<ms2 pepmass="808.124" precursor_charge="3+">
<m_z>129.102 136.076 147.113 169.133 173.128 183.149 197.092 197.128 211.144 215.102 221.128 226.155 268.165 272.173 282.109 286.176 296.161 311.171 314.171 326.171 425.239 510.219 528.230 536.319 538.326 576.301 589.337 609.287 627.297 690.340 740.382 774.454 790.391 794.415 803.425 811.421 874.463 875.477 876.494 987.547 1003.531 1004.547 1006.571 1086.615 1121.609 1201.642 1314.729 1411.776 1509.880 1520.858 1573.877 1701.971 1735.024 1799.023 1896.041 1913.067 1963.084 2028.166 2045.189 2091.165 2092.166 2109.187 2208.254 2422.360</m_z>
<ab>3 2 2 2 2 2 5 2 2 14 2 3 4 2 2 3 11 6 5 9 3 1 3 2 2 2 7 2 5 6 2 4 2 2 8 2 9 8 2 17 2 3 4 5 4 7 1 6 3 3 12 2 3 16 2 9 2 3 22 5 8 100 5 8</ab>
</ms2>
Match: [+42.0106]-ATVPVNPKPFLNNLTGKPVM[+15.9949]VK
Confidence: highly likely
PTMs: acetylation on the N-terminus and oxidation on M20; Observed mass: 2421.350 Da; Stretches of unproven order: A1-T2, P9-T15, G16-K17, P18-V21
Labelled peaks:
129.102: y1-H2O
147.113: y1
169.133: internal VP-CO
197.092: b2-H2O
197.128: internal VP
215.102: b2
226.155: internal PK
286.176: a3
296.161: b3-H2O
311.171: internal PVN
314.171: b3
536.319: internal PVNPK
589.337: y5
774.454: y7
1006.571: y18^2
1509.880: y14-CH4SO
1573.877: y14
1701.971: y15
1735.024: y16-CH4SO
1799.023: y16
1896.041: y17-NH3
1913.067: y17
2045.189: y19-CH4SO
2091.165: y19-H2O
2092.166: y19-NH3
2109.187: y19
2208.254: y20
2422.360: precursor

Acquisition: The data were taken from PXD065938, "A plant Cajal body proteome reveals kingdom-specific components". Sample: Nicotiana benthamiana. The sample: material: leaf nuclear fractions and isolated Cajal bodies; extract: fluorescence-activated sorted nuclei and particles, crosslink reversed; method: label-free, Orbitrap Exploris 480, top20 HCD; pooled peak list. Enzymatic digestion was performed using trypsin. The peak lists were processed by MaxQuant, which moves fragments of known charge to their 1+ m/z.